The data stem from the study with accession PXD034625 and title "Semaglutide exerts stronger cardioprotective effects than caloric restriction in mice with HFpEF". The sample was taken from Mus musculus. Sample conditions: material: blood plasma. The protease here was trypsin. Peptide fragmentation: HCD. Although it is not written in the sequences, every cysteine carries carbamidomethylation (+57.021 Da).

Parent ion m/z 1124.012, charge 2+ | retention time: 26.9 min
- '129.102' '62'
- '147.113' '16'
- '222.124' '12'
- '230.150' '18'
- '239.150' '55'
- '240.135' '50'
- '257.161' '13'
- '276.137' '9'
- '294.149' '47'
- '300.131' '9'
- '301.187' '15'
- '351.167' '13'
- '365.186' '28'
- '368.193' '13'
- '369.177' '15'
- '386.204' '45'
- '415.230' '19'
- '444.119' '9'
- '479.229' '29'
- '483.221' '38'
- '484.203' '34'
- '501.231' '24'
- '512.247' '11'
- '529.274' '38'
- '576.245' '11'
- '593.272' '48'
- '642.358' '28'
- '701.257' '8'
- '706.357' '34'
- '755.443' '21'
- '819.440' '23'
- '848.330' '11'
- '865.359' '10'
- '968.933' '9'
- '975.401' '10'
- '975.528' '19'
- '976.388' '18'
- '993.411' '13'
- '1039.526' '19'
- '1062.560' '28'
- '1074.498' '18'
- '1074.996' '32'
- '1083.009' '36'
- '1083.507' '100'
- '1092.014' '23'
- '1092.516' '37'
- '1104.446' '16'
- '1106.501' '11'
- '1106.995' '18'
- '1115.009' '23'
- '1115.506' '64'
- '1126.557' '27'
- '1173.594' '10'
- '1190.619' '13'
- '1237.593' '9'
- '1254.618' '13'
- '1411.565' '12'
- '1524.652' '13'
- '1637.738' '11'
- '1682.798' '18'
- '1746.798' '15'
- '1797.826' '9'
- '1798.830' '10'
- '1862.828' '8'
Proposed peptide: QKEN[+0.9840]GCFQQSGYLLNNAM[+15.9949]K
Probability: 99%
Theoretical neutral mass: 2246.0096 Da; Backbone bonds with an ion: 14 of 18; Protein match: Pregnancy zone protein (Pzp, Q61838); Protein's organism: Mus musculus; Observed mass: 2246.009 Da
Fragment ions: prec-NH3^2 1115.506; y1-H2O 129.102; b2-H2O 239.150; b2-NH3 240.135; y5 593.272; y2 294.149; b3 386.204; b4-H2O 483.221; y5-CH4SO 529.274; prec-CH4SO^2 isotope 1092.516; y6 706.357; b4-NH3 484.203; y4 479.229; y10-CH4SO 1062.560; y6-CH4SO 642.358; y3 365.186; y10 1126.557; b4 501.231; prec-CH4SO^2 1092.014; prec-H2O^2 1115.009; y7 819.440; y7-CH4SO 755.443; y4-CH4SO 415.230; y9 1039.526; y9-CH4SO 975.528; y2-CH4SO 230.150; b8-NH3 976.388; y15-CH4SO 1682.798; b9-NH3 1104.446; y1 147.113; y3-CH4SO 301.187; b3-NH3 369.177; y15 1746.798; y11 1254.618; b13-NH3 1524.652; b3-H2O 368.193; y11-CH4SO 1190.619; b2 257.161; b8 993.411; b12-NH3 1411.565; b14-NH3 1637.738; b7-NH3 848.330; y5-NH3 576.245; y16-CH4SO isotope 1798.830; b8-H2O 975.401; b7 865.359; y11-NH3 1237.593; b17-NH3^2 968.933; internal NNA 300.131; y2-H2O 276.137; y16-CH4SO 1797.826; b6-NH3 701.257